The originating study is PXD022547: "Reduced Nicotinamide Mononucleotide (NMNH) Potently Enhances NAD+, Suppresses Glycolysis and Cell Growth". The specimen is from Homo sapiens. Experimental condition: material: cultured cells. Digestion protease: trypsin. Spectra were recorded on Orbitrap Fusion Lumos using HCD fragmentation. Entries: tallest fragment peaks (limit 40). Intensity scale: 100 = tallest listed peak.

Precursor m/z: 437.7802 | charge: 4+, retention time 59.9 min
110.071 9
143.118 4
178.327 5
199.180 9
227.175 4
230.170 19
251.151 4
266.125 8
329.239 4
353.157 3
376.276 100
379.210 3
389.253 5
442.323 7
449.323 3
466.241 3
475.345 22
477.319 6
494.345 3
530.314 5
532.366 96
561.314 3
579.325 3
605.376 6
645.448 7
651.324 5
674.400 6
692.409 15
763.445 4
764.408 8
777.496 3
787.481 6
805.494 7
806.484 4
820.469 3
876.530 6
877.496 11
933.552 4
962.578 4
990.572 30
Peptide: LLIHQSLAGGIIGVK[TMT6plex] 99%
Modifications: a TMT 6/10/11-plex tag on K15
Theoretical neutral mass: 1747.0923 Da
Mass error: -0.3 ppm
Share of listed intensity explained: 84%
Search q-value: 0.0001
From protein: Heterogeneous nuclear ribonucleoprotein K (HNRNPK, P61978)
Taxon: Homo sapiens
Peak assignments: 376.276 (y1) | 532.366 (y3) | 990.572 (b10) | 475.345 (y2) | 230.170 (whole tag) | 692.409 (b6) | 199.180 (a2) | 110.071 (imm. H) | 266.125 (internal HQ) | 805.494 (b7) | 645.448 (y4) | 605.376 (b5) | 674.400 (b6-18) | 787.481 (b7-18) | 477.319 (b4) | 876.530 (b8) | 933.552 (b9) | 227.175 (b2) | 962.578 (a10) | 251.151 (internal IH) | 466.241 (internal IHQS) | 379.210 (internal IHQ) | 777.496 (a7) | 353.157 (internal HQS) | 449.323 (a4)